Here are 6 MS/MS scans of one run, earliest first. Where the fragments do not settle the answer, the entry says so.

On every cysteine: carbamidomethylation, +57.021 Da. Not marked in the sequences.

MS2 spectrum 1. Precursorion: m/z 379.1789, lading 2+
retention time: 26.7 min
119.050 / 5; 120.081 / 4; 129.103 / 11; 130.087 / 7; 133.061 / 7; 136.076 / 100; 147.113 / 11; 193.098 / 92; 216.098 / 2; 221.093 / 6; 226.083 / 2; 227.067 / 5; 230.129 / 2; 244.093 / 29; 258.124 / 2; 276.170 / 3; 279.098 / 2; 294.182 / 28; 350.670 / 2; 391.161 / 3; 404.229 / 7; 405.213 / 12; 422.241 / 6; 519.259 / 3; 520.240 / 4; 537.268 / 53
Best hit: GYN(deam)QFK (0.99)
Calculated monoisotopic mass: 756.3443 Da
Ions assigned: immonium F 120.081, y1-H2O 129.103, y1-NH3 130.087, immonium Y 136.076, y1 147.113, a2 193.098, int N(deam)Q-CO 216.098, b2 221.093, int N(deam)Q 244.093, y2-H2O 276.170, int YN(deam) 279.098, y2 294.182, y5++ 350.670, int N(deam)QF 391.161, y3-H2O 404.229, y3-NH3 405.213, y3 422.241, y4-H2O 519.259, y4-NH3 520.240, y4 537.268

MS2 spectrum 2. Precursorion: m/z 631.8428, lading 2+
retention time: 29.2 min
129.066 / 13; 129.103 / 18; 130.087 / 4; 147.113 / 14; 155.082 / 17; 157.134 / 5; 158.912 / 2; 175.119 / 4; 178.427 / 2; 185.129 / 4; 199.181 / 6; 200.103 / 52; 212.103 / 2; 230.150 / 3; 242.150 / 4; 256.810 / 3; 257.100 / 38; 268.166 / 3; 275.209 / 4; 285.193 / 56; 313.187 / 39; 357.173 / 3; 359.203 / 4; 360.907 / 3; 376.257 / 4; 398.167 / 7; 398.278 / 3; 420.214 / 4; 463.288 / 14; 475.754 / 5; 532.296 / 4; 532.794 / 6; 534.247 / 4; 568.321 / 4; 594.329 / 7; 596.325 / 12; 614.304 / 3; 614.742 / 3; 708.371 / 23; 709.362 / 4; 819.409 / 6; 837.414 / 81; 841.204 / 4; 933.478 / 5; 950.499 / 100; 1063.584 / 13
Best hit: AGAIIENMSTKK (0.99)
Calculated monoisotopic mass: 1261.6700 Da
Ions assigned: b2 129.066, y1-H2O 129.103, y1-NH3 130.087, y1 147.113, int AI-CO 157.134, int AI 185.129, b3 200.103, int TK 230.150, int GAI 242.150, y2 275.209, a4 285.193, b4 313.187, y3 376.257, y4 463.288, y8++ 475.754, y9++ 532.296, y5 594.329, y11++ 596.325, y6 708.371, y7-H2O 819.409, y7 837.414, y8-NH3 933.478, y8 950.499, y9 1063.584

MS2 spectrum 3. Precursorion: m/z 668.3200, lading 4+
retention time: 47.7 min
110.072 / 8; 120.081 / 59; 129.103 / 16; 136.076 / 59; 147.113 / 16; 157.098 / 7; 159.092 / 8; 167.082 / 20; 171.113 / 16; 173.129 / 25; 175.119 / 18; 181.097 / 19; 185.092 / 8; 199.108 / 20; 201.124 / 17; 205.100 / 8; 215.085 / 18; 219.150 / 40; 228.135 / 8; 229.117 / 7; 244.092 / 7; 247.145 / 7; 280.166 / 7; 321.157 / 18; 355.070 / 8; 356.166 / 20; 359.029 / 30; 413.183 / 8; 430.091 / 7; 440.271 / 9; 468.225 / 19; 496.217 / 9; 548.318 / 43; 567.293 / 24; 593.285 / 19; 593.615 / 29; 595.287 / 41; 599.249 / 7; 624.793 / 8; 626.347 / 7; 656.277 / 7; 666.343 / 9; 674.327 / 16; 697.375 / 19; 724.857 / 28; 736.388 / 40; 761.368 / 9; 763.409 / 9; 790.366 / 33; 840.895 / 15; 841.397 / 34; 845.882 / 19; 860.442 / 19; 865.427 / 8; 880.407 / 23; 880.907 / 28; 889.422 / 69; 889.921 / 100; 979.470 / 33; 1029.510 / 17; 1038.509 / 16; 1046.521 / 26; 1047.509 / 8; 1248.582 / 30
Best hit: VFGAGYPSLPTMTVSDWYEQHRK via the M+1 peak (0.90)
Calculated monoisotopic mass: 2668.2744 Da
Ions assigned: immonium H 110.072, immonium F 120.081, y1-H2O 129.103, immonium Y 136.076, y1 147.113, int PS-CO 157.098, immonium W 159.092, int PS-H2O 167.082, int PT-CO 171.113, int SL-CO 173.129, int PT-H2O 181.097, int PS 185.092, int PT 199.108, int SL 201.124, int FG 205.100, a2 219.150, b2 247.145, y3 440.271, a6 567.293, y14+++ 593.285, y14+++ isotope 593.615, b6 595.287, y9++ 624.793, y10++ 674.327, y5 697.375, y11++ 724.857, b8-H2O 761.368, y12++ 790.366, y13++ 840.895, y13++ isotope 841.397, y6 860.442, y14-NH3++ 880.907, y14++ 889.422, y14++ isotope 889.921, y7 1046.521, y9 1248.582

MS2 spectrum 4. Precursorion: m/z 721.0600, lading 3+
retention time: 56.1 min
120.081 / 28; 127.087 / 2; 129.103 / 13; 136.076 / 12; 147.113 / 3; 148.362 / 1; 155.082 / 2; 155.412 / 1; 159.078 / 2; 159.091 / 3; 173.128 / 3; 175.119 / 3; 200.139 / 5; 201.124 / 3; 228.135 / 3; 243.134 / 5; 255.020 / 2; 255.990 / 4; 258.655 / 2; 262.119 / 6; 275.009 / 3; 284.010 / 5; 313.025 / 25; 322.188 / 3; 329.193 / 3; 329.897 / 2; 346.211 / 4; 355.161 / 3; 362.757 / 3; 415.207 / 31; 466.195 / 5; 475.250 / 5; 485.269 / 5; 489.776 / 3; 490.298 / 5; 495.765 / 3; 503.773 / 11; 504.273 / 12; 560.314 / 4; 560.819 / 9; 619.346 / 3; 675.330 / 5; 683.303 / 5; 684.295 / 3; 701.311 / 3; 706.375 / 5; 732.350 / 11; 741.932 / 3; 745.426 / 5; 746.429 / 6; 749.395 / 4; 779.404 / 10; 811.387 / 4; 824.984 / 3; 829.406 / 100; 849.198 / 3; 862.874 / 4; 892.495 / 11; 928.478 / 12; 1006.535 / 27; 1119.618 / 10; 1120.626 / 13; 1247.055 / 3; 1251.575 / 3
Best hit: NLKEIFFNILVPGAEEAQK via the M+1 peak (0.90)
Calculated monoisotopic mass: 2159.1627 Da
Ions assigned: immonium F 120.081, int PG-CO 127.087, y1-H2O 129.103, y1 147.113, int PG 155.082, a2 200.139, b2 228.135, int EI 243.134, int FN 262.119, y3 346.211, int PGAE 355.161, y8++ 415.207, y4 475.250, b4 485.269, b8++ 503.773, b8++ isotope 504.273, b9++ 560.314, b9++ isotope 560.819, y6 675.330, y7 732.350, b6 745.426, b6 isotope 746.429, y8-H2O 811.387, y8 829.406, b7 892.495, y9 928.478, b8 1006.535, b9 1119.618, b9 isotope 1120.626

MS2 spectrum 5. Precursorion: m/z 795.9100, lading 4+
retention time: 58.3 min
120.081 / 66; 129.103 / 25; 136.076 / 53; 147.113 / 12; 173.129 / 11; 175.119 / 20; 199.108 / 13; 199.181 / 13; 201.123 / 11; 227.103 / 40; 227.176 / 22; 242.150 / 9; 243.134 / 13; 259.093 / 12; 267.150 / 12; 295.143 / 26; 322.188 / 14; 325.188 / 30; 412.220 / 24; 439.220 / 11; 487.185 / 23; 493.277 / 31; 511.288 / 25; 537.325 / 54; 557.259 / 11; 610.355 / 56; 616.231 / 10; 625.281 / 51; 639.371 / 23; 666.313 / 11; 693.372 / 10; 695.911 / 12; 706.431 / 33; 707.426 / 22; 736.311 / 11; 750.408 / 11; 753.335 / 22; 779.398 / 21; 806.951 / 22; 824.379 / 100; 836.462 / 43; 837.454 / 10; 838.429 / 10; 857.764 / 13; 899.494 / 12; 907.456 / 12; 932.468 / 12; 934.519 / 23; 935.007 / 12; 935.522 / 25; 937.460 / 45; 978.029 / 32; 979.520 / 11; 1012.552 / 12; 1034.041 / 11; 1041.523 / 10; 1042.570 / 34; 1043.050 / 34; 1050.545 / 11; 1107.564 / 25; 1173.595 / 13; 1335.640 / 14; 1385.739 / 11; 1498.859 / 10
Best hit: PVQSVVPEMEESGAQLLLEMLTFNPHKR via the M+1 peak (0.65) / PVQSVVPEMEESGAQ(deam)LLLEMLTFNPHKR (0.20) / PVQSVVPEMEESGAQLLLEMLTFN(deam)PHKR (0.05)
Ions assigned for the leading candidate: immonium F 120.081, y1 175.119, b3 325.188, b4 412.220, int PEME 487.185, b5-H2O 493.277, b5 511.288, y4 537.325, b6 610.355, int PEMEE 616.231, y11++ 693.372, b8 836.462, y7 899.494, y16++ 934.519, y17++ 978.029, y8 1012.552, y18-NH3++ 1034.041, y18++ 1042.570, y11 1385.739

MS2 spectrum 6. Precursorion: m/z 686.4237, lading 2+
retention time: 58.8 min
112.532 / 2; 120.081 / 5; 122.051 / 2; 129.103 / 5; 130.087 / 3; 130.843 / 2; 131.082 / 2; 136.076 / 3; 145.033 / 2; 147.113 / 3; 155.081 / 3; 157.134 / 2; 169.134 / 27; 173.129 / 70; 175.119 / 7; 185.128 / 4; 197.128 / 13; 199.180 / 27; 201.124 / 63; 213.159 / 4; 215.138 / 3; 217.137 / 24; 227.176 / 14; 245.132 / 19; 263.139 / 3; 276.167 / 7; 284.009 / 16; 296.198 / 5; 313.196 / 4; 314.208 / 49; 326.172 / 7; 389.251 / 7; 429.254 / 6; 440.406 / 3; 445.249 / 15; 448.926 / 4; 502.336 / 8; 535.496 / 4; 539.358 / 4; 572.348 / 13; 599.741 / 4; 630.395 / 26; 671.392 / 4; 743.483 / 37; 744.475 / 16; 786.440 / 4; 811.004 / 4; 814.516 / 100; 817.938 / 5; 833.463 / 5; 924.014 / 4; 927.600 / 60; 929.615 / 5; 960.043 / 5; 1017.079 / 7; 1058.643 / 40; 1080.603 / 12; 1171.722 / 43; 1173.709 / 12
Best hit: TVLMIAIQLITR (0.99)
Calculated monoisotopic mass: 1370.8319 Da
Ions assigned: int IA-CO 157.134, a2 173.129, y1 175.119, int IA 185.128, int IT-H2O 197.128, int LI-CO 199.180, b2 201.124, int VL 213.159, int IT 215.138, int LM-CO 217.137, int LI 227.176, int LM 245.132, y2 276.167, b3-H2O 296.198, b3 314.208, y3 389.251, int LMIA 429.254, b4 445.249, y4 502.336, y5 630.395, y6 743.483, y7 814.516, y8 927.600, y9 1058.643, y10 1171.722

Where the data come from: Species sampled: Homo sapiens. Proteins were proteolysed with trypsin. Peptide fragmentation: HCD.